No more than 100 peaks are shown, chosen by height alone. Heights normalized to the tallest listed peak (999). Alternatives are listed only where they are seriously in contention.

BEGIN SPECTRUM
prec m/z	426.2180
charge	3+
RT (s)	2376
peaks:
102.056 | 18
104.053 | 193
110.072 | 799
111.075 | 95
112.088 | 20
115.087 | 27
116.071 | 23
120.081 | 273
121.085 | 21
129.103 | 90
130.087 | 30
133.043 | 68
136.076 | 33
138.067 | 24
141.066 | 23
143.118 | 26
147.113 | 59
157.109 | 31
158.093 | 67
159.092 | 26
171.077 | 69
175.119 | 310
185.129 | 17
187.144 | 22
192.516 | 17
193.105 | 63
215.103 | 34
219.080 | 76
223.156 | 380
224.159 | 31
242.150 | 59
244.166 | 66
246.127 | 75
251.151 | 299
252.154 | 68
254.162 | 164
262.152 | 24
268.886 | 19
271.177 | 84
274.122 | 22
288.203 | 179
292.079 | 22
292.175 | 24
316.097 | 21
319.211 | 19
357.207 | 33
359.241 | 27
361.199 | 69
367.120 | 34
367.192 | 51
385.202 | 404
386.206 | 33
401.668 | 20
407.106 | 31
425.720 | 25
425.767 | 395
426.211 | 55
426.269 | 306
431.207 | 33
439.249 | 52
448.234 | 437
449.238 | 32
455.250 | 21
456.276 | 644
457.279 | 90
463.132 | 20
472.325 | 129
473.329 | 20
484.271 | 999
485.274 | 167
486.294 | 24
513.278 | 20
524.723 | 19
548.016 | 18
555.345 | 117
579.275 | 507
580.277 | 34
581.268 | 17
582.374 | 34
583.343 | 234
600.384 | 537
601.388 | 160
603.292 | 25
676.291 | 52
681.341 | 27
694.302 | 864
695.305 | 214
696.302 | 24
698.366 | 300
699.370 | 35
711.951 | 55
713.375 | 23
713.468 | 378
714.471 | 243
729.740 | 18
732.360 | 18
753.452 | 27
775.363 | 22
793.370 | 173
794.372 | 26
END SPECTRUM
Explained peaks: b4 at 484.271; y5 at 694.302; a4 at 456.276; y4 at 579.275; y3 at 448.234; b3 at 385.202; y1 at 175.119; b6 at 698.366; b5 at 583.343; y5 M+1 at 695.305; imm. M at 104.053; y2 at 288.203; y6 at 793.370; b4 M+1 at 485.274; b2 at 254.162; a5 at 555.345; a4 M+1 at 457.279; y2-NH3 at 271.177; int C[+57.0215]I-CO at 246.127; imm. C(cam) at 133.043; y1-NH3 at 158.093; b3++ at 193.105; y5-H2O at 676.291; b3-H2O at 367.192; b6 M+1 at 699.370; int VD at 215.103; y4 M+1 at 580.277; y3-NH3 at 431.207; a3 at 357.207; b3 M+1 at 386.206; y3 M+1 at 449.238; y1-H2O at 157.109; int DMC[+57.0215] at 407.106; b6-NH3 at 681.341; y6 M+1 at 794.372; b5++ at 292.175; int MC[+57.0215] at 292.079; y6-H2O at 775.363; int C[+57.0215]I at 274.122; imm. R-NH3 at 112.088
Proposed sequence: RPMVVDMC[+57.0215]IR
P(correct): 99%
Mods: carbamidomethylation on C8
Protein match: N-chimaerin (CHN1, P15882)
Position in protein: 281-290
Taxon: Homo sapiens
Order taken from the database: R1-P2

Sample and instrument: Organism: Homo sapiens. Sample conditions: strain: HEK293; material: cells; fraction: 08. Digestion enzyme: trypsin. Fragmentation: HCD.